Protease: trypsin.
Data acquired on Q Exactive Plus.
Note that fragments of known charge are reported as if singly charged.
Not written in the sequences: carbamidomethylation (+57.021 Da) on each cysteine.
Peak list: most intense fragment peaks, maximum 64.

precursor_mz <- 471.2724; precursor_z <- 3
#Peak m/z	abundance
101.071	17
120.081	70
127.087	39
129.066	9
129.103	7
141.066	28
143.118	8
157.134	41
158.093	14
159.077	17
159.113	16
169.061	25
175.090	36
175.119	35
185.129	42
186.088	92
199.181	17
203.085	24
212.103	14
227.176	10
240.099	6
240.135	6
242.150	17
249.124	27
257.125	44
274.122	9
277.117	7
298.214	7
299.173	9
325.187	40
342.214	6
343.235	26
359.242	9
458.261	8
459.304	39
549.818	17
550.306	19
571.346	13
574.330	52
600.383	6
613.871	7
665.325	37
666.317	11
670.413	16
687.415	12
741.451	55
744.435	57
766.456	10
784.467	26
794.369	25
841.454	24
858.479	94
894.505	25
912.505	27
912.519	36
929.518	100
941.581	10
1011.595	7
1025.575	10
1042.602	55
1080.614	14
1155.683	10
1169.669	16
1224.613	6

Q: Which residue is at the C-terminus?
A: Arginine [R].

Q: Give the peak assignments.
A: 157.134 [AL-CO internal], 158.093 [a2], 169.061 [b2-NH3], 175.119 [y1], 185.129 [AL internal], 186.088 [b2], 199.181 [LL-CO internal], 227.176 [LL internal], 240.099 [b3-NH3], 257.125 [b3], 298.214 [ALL internal], 299.173 [NAL internal], 459.304 [y4], 574.330 [y5], 613.871 [y12^2], 687.415 [y6], 744.435 [y7], 841.454 [y8-NH3], 858.479 [y8], 929.518 [y9], 1025.575 [y10-NH3], 1042.602 [y10], 1155.683 [y11]

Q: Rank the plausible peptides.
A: ANALLANGLDGVKR
Match probability: 0.99

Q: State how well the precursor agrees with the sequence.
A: theoretical_mz=471.2720; error=+0.7 ppm.

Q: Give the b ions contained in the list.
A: b2 and b3.

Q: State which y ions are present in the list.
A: y1, y4, y5, y6, y7, y8, y9, y10, y11 and y12.